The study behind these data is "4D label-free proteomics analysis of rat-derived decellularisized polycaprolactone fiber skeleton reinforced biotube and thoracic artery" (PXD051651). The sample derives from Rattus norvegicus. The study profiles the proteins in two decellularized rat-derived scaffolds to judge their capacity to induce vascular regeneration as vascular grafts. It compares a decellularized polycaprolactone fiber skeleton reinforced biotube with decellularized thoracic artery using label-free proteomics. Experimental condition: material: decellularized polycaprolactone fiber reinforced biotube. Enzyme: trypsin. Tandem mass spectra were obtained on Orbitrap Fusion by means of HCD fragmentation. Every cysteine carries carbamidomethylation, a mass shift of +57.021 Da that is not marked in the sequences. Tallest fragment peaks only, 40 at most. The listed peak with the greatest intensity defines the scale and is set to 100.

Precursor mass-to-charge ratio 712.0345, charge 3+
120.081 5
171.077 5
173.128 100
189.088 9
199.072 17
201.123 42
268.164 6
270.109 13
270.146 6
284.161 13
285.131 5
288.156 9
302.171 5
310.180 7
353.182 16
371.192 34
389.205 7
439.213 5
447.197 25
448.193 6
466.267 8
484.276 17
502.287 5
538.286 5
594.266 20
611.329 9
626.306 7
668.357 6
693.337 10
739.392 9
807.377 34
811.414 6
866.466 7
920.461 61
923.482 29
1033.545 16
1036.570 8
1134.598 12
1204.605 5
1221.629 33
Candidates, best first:
1. DTAPGLIMGAGNLGSQLVEYK	90%
Formula: C93H152N24O31S; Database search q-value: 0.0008; Protein match: Sortilin-related VPS10 domain containing receptor 2 (Sorcs2, D3ZW09); Organism: Rattus norvegicus; Precursor neutral mass: 2133.082 Da; Residues the ladder does not order: D1-I7, M8-N12, S15-L17, Y20-K21
Labelled peaks: a2 (189.09), b2-H2O (199.07), b3-H2O (270.11), y2 (310.18), y3 (439.21), y4 (538.29), b7 (668.36), y7 (866.47), y8 (923.48), y9 (1036.57)